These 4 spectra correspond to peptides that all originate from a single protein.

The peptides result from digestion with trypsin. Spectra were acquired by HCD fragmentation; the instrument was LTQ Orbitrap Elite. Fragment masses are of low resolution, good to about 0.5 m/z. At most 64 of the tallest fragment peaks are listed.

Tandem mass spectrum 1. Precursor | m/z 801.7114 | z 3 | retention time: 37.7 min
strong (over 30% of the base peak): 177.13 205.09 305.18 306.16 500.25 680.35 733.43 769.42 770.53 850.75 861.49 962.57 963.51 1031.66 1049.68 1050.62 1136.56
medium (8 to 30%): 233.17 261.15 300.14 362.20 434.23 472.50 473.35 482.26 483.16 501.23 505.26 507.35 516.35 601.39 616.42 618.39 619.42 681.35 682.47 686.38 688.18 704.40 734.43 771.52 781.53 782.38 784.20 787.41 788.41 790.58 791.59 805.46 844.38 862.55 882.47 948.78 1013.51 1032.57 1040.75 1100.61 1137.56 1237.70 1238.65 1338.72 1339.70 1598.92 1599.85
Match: GFTPDSVTPYTTSSTQDLAEGTK (near certain)
Fragment assignments: 177.13: a2, 205.09: b2, 305.18: y3, 306.16: b3, 434.23: y4, 500.25: b5-18, 505.26: y5, 601.39: y6-17, 618.39: y6, 686.38: b7-18, 704.40: b7, 733.43: y7, 734.43: y7 iso1, 787.41: b8-18, 788.41: b8-18 iso1, 805.46: b8, 844.38: y8-17, 850.75: y16(2+), 861.49: y8, 862.55: y8 iso1, 962.57: y9, 963.51: y9 iso1, 1049.68: y20(2+) or y10, 1136.56: y11, 1137.56: y11 iso1, 1237.70: y12, 1238.65: y12 iso1, 1338.72: y13, 1339.70: y13 iso1, 1598.92: y15

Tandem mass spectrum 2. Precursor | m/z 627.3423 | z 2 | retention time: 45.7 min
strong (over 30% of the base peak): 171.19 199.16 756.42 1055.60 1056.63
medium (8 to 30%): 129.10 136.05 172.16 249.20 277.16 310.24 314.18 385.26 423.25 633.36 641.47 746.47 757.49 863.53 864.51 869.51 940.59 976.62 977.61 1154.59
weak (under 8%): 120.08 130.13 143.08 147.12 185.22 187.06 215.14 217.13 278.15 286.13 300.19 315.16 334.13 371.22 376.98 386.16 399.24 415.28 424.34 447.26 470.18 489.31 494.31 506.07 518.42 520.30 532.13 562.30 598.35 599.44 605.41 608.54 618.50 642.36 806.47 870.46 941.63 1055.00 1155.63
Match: VVDAIDFALYK (near certain)
Fragment assignments: 120.08: F immonium, 129.10: y1-18, 136.05: Y immonium, 147.12: y1, 171.19: a2, 199.16: b2, 286.13: a3, 310.24: y2, 314.18: b3, 385.26: b4, 386.16: b4 iso1, 423.25: y3, 494.31: y4, 618.50: precursor-18(2+), 641.47: y5, 642.36: y5 iso1, 756.42: y6, 757.49: y6 iso1, 869.51: y7, 870.46: y7 iso1, 940.59: y8, 941.63: y8 iso1, 1055.60: y9, 1056.63: y9 iso1, 1154.59: y10, 1155.63: y10 iso1

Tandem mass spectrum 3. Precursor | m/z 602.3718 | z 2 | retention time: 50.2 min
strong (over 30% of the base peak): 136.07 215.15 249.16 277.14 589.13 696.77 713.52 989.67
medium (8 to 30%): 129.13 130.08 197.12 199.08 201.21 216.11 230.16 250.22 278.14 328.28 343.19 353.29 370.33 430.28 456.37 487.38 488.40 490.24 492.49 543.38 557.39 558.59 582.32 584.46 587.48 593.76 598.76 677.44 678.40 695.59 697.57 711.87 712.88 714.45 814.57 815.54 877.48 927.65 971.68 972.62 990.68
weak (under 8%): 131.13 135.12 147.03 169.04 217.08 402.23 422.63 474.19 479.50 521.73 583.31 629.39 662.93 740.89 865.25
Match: YLLGSITKLPV (near certain)
Fragment assignments: 197.12: y2-18, 215.15: y2, 249.16: a2, 277.14: b2, 328.28: y3, 456.37: y4, 557.39: y5, 629.39: b6-18, 814.57: y8, 927.65: y9, 971.68: b9-18, 989.67: b9, 990.68: b9 iso1

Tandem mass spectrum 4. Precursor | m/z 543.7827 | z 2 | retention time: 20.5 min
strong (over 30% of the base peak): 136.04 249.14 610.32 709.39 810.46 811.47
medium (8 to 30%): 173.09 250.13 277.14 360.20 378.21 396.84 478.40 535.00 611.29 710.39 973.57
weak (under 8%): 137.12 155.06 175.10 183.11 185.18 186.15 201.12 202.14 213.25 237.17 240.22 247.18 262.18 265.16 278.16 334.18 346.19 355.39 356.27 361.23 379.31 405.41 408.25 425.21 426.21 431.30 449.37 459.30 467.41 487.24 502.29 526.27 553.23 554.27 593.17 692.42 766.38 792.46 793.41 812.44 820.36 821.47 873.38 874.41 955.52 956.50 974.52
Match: LYTVGQYSR (near certain)
Fragment assignments: 136.04: Y immonium, 175.10: y1, 249.14: a2, 262.18: y2, 277.14: b2, 355.39: y6(2+), 360.20: b3-18, 378.21: b3, 379.31: b3 iso1, 396.84: y7-18(2+), 425.21: y3, 426.21: y3 iso1, 459.30: b4-18, 478.40: y8-18(2+), 535.00: precursor-18(2+), 553.23: y4, 554.27: y4 iso1, 610.32: y5, 611.29: y5 iso1, 709.39: y6, 710.39: y6 iso1, 792.46: y7-18, 793.41: y7-17, 810.46: y7, 811.47: y7 iso1, 955.52: y8-18, 973.57: y8, 974.52: y8 iso1

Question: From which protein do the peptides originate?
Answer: cellulase (Ccel_0649, B8I7A6, Ruminiclostridium cellulolyticum).

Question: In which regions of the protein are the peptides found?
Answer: LYTVGQYSR (353-361), GFTPDSVTPYTTSSTQDLAEGTK (413-435), VVDAIDFALYK (474-484), YLLGSITKLPV (522-532).

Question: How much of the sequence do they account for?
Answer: Covered residues: 54/532 (10%).